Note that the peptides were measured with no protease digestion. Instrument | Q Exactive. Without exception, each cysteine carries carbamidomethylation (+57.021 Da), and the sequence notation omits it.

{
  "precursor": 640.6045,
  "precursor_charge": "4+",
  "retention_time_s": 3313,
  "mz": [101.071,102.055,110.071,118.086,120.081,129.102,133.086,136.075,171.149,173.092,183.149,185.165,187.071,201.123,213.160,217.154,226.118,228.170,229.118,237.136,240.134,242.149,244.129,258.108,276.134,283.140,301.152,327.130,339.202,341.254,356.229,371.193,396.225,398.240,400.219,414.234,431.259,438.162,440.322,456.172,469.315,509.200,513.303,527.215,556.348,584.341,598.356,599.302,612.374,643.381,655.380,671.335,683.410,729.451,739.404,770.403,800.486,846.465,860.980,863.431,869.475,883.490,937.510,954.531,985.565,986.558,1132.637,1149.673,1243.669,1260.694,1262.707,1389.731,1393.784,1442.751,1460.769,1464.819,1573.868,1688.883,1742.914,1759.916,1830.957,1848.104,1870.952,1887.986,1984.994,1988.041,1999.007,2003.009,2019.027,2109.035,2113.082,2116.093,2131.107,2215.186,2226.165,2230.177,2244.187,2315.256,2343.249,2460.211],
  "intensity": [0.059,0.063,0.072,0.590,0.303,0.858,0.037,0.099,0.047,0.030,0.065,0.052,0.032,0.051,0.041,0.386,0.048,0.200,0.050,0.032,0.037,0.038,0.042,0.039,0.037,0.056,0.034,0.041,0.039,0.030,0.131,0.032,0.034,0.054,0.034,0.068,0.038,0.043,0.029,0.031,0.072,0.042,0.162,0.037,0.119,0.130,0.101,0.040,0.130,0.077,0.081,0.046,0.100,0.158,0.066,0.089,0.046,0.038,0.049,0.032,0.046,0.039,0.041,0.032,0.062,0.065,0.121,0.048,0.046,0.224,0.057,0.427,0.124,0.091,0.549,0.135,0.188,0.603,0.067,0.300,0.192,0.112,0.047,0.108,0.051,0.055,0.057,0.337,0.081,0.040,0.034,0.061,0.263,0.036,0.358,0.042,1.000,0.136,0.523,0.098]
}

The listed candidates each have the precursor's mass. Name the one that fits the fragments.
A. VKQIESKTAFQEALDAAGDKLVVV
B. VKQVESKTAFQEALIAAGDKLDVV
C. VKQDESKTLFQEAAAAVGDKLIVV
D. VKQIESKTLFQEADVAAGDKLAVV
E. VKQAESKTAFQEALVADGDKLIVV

(A)
b and y ions that find a matching peak: 23 for A, 6 for B, 6 for C, 7 for D and 6 for E.

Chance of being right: 98%
Ion assignments: y1 = 118.086, y2 = 217.154, y7 = 729.451, y8 = 800.486, y10 = 986.558, b2 = 228.170, b3 = 356.229, b4 = 469.315, b5 = 598.356, b9 = 985.565, b10 = 1132.637, b11 = 1260.694, b12 = 1389.731, b13 = 1460.769, b14 = 1573.868, b15 = 1688.883, b16 = 1759.916, b17 = 1830.957, b18 = 1887.986, b19 = 2003.009, b20 = 2131.107, b21 = 2244.187, b22 = 2343.249, b3-NH3 = 339.202, b7-H2O++ = 398.240, b11-NH3 = 1243.669, b13-H2O = 1442.751, b18-NH3 = 1870.952, b19-H2O = 1984.994, b20-H2O = 2113.082, b21-H2O = 2226.165, a22 = 2315.256, int. TA = 173.092, int. LV-CO = 185.165, int. DA = 187.071, int. LD-CO = 201.123, int. LV = 213.160, int. LD = 229.118, int. QI = 242.149, int. DK = 244.129, int. QE = 258.108, int. FQ = 276.134, int. GDK = 301.152, int. KLV = 341.254, int. QIE = 371.193, int. GDKL = 414.234, int. KLVV = 440.322, Imm-Q = 101.071, Imm-E = 102.055, Imm-F = 120.081